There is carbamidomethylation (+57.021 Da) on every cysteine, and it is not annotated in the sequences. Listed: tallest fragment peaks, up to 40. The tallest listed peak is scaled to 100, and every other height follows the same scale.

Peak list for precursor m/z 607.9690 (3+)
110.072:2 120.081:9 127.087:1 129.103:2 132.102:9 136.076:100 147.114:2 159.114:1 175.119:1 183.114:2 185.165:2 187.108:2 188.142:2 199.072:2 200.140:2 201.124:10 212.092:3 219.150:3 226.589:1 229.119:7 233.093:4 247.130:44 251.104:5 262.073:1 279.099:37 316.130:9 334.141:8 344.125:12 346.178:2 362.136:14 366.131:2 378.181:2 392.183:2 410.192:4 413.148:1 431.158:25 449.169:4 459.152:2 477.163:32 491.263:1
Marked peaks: y1 (147.114), y3 (378.181), y4 (491.263), y1-H2O (129.103), immonium H (110.072), immonium Y (136.076)
Top hit: LHTNYSLMEELIACK
Probability: 60%
Other candidates: none in contention
Neutral mass: 1820.885 Da

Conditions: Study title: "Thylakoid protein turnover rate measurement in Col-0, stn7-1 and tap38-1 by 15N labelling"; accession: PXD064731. Sample species: Arabidopsis thaliana. Thylakoid proteins reduced (TCEP), alkylated (iodoacetamide), trypsin in-solution digest, C18 desalting; nano-LC (Ultimate 3000, PepMap C18) on Orbitrap Exploris 240 with a long acetonitrile gradient; 15N metabolic labelling for turnover. Sample details: strain: Col-0; genotype: wild type; treatment: 15N metabolic labelling. Peptides were produced with trypsin as the protease. Peptides were fragmented with HCD and the spectra were recorded on Orbitrap Exploris 240.